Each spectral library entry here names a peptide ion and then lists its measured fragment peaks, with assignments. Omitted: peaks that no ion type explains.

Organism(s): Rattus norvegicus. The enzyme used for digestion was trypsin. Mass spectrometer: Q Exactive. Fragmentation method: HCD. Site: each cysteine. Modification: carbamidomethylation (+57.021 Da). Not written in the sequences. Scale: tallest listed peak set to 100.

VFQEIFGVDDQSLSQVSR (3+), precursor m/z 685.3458
175.1190(69) y1;
219.1495(28) a2;
262.1497(26) y2;
361.2215(21) y3;
375.2046(24) b3;
489.2758(24) y4;
504.2490(19) b4;
518.2584(19) internal-FQEI;
576.3091(100) y5;
689.3903(50) y6;
776.4298(60) y7
Reliability: firm

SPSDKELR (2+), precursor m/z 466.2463
158.0922(16) y1-17;
175.1188(82) y1;
288.2026(26) y2;
545.3411(47) y4;
660.3707(100) y5
Reliability: good

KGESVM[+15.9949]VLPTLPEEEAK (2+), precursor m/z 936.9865
147.1128(15) y1;
200.1396(8) y2-18;
218.1496(27) y2;
227.1016(9) internal-PE;
315.1652(11) b3;
329.1817(10) y3-18;
347.1909(10) y3;
356.1443(16) internal-PEE;
473.2715(8) a5;
476.2341(12) y4;
485.1833(15) internal-PEEE;
501.2637(13) b5;
556.2253(9) internal-PEEEA;
648.3027(7) b6;
702.3275(66) y6;
719.3713(7) a7;
747.3677(19) b7;
815.4159(11) y7;
860.4528(55) b8;
904.9869(24) precursor-64^2+;
928.4706(6) precursor-17^2+;
995.5091(6) y9-18;
1013.5128(100) y9;
1058.5516(6) b10;
1107.6410(9) b11-64;
1126.6005(26) y10;
1153.6199(7) b11-18;
1171.6376(44) b11;
1655.8132(6) b15
Reliability: firm